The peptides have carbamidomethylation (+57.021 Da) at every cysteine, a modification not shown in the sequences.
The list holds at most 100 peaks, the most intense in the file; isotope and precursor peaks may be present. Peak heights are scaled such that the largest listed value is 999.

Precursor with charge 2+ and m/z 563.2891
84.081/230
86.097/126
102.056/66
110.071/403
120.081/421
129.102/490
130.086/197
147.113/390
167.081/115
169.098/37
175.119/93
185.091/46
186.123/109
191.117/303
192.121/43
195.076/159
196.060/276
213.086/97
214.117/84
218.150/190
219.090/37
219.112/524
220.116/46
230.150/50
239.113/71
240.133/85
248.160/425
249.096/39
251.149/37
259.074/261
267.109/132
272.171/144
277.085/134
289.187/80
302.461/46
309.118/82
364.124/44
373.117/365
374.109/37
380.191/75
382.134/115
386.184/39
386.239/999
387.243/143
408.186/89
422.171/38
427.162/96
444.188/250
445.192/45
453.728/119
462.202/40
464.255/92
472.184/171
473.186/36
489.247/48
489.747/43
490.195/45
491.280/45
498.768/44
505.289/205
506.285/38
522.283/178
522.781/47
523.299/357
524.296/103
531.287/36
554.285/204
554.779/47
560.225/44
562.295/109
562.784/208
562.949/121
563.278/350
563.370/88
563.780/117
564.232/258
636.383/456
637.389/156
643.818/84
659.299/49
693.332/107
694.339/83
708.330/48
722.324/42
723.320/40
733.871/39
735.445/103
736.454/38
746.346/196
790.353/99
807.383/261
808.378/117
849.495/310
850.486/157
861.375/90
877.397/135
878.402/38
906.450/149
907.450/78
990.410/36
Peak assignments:
84.081: imm K-NH3
86.097: imm L/I
102.056: a1
110.071: imm H
129.102: y1-H2O
130.086: y1-NH3
147.113: y1
213.086: b2-CH4SO
218.150: y2
240.133: int(PAA)
259.074: b2-H2O
277.085: b2
289.187: y3
373.117: b3-H2O
386.239: y4
387.243: y4+i
462.202: a4
472.184: b4-H2O
473.186: b4-H2O+i
490.195: b4
498.768: y9^2
523.299: y5
531.287: parent-CH4SO^2
554.285: parent-H2O^2
554.779: parent-NH3^2
636.383: y6
637.389: y6+i
722.324: b6-H2O
735.445: y7
736.454: y7+i
849.495: y8
First choice: EM[Oxidation]NVIHPAAK
Conf.: 99%
PTMs: oxidation on M2
Formula: C48H80N14O15S
Precursor error: -1.0 ppm
Intensity explained: 44%
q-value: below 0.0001
Source protein: T-complex protein 1 subunit delta (100118805, A0A7M7G3I7)
Taxon: Nasonia vitripennis
Precursor neutral mass: 1124.564 Da
Looks chimeric with: HEDPLNCDK, charge 2, m/z 564.24; its peaks: b2 267.109, b3 382.134, y3 422.171, y6 746.346, y7 861.375

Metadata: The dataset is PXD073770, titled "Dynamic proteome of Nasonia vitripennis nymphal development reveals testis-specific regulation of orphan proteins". The sample originates from Nasonia vitripennis. Digested with trypsin. Spectra were acquired on Q Exactive HF.